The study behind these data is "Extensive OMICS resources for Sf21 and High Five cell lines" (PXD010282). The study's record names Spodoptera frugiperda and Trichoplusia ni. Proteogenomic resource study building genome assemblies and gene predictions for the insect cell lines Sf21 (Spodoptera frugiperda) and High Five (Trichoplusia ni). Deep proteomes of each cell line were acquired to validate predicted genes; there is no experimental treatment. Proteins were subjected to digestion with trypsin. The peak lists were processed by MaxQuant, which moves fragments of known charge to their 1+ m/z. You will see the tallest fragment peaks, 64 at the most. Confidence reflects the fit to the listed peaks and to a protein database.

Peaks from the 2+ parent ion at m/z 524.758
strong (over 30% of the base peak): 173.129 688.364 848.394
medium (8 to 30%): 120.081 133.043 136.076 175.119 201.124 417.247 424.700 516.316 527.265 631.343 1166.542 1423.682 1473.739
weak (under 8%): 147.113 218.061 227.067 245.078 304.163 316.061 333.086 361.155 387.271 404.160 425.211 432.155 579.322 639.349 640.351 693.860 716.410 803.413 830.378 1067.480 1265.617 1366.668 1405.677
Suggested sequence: SIC[+57.0215]GDVLER (confidence 99%)
Modifications: carbamidomethylation on C3
Chemical formula: C42H73N13O16S
Theoretical neutral mass: 1047.5019 Da
Matched intensity: 69%
Bond coverage: 7 of 8
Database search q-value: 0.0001
Source protein: Spermine synthase (LOC113502268, A0A7E5WHD9)
Protein positions: 238-246
Protein's organism: Trichoplusia ni
Observed mass: 1047.501 Da
Annotation: 133.043 imm. C(cam) | 173.129 a(2) | 175.119 y(1) | 201.124 b(2) | 218.061 int. C[+57.0215]G | 304.163 y(2) | 333.086 int. C[+57.0215]GD | 361.155 b(3) | 417.247 y(3) | 424.700 y(7) 2+ | 432.155 int. C[+57.0215]GDV | 516.316 y(4) | 631.343 y(5) | 688.364 y(6) | 830.378 y(7)-H2O | 848.394 y(7)